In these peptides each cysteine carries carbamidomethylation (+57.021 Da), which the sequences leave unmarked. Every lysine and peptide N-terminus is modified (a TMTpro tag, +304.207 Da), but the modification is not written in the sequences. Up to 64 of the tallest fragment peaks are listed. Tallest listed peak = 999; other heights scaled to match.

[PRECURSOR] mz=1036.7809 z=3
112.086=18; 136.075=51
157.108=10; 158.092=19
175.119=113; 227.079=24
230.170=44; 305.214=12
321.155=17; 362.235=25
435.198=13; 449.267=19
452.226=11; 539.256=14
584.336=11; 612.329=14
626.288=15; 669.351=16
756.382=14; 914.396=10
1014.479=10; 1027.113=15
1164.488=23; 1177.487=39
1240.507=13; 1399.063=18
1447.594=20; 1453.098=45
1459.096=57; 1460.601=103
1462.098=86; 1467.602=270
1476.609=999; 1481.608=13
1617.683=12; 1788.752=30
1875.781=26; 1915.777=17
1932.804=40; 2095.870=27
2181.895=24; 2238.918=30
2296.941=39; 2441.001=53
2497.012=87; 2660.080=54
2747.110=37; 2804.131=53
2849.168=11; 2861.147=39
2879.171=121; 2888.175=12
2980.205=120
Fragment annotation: y1 +R 175.119 | y4 +GGY 452.226 | y5 +S 539.256 | y6 +S 626.288 | y10 914.396 | y12 +SY 1164.488 | y31 2660.080 | y32 +S 2747.110 | b1 +G 362.235 | b2 +S 449.267 | b5 +SYG 756.382 | b9 1014.479 | b32^2 1467.602 | y1-18 157.108 | y1-17 158.092 | y2-17 321.155 | y4-17 435.198 | imm. R-17 112.086 | imm. Y 136.075 | intact tag 305.214
Shortlist: {"GSSYGSGGGSYGSGGGGGGHGSYGSGSSSGGYR": 0.90}
Modifications: only the fixed ones; Theoretical neutral mass: 3107.3162 Da; Precursor error: +1.5 ppm; Bonds covered: 10 of 32; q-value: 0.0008; Neutral mass: 3107.321 Da; Termini: one end was not made by the enzyme

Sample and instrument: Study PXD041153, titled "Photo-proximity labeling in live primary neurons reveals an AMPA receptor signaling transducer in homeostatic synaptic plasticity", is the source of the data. The sample derives from Rattus norvegicus. Photo-proximity labeling with antibody-conjugated flavin photocatalysts was used in live primary rat neurons to biotinylate and recover proteins near the GluA1 subunit of AMPA receptors. Enriched proteins were quantified by TMT multiplexed proteomics to find interactors, leading to a calcium sensor involved in homeostatic plasticity. Sample details: material: primary neurons. Proteins were proteolysed with trypsin. Source instrument: Orbitrap Exploris 480. Note that fragments of known charge are reported as if singly charged.